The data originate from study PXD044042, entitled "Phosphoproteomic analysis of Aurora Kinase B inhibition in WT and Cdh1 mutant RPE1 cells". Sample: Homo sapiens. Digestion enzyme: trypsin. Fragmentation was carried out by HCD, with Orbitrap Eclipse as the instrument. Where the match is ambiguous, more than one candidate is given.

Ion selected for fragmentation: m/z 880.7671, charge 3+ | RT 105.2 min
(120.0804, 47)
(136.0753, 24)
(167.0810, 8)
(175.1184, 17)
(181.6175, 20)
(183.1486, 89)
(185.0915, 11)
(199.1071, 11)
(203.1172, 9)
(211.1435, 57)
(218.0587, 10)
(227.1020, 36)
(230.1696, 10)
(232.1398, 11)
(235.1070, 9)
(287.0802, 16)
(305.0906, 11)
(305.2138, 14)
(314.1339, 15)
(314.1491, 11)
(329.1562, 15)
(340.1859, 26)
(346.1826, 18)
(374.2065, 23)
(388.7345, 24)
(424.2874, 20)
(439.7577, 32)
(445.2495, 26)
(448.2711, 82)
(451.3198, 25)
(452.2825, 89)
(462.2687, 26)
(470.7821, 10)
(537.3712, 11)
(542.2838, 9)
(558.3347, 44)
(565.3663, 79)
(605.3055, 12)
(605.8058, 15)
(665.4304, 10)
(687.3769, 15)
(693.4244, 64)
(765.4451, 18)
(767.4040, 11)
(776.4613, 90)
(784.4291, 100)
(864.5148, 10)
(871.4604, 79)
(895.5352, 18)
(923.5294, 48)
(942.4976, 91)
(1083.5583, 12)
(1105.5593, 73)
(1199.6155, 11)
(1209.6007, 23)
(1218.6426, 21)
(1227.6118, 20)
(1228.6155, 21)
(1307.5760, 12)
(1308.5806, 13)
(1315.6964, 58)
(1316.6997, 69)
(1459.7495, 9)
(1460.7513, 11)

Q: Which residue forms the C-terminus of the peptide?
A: That is arginine (R).

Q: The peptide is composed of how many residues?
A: 20 residues.

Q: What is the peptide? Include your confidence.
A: (+304.21)-FLQT(+79.97)FC(+57.02)GSPLYASPEIVNGR
Estimated probability: 99%

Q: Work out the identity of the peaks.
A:
mz,ion
175.12,y(1)
232.14,y(2)
346.18,y(3)
445.25,y(4)
558.33,y(5)
687.38,y(6)
784.43,y(7)
871.46,y(8)
942.50,y(9)
1105.56,y(10)
1218.64,y(11)
1315.70,y(12)
1459.75,y(14)
452.28,b(1)
565.37,b(2)
693.42,b(3)
329.16,y(3)-17
767.40,y(7)-17
776.46,b(4)-98
923.53,b(5)-98
1083.56,b(6)-98
1227.61,b(8)-98
1307.58,b(8)-18
424.29,a(1)
537.37,a(2)
665.43,a(3)
167.08,int(SP-18)
183.15,int(PL-28)
185.09,int(SP)
199.11,int(PE-28)
211.14,int(PL)
218.06,int(C(+57.02)G)
227.10,int(PE)
235.11,int(YA)
287.08,int(C(+57.02)GS-18)
305.09,int(C(+57.02)GS)
314.13,int(SPE)
340.19,int(PEI)
374.21,int(PLY)
120.08,F immonium
136.08,Y immonium
305.21,tag ion
1228.62,b(8)-98 isotope
1308.58,b(8)-18 isotope
1316.70,y(12) isotope
1460.75,y(14) isotope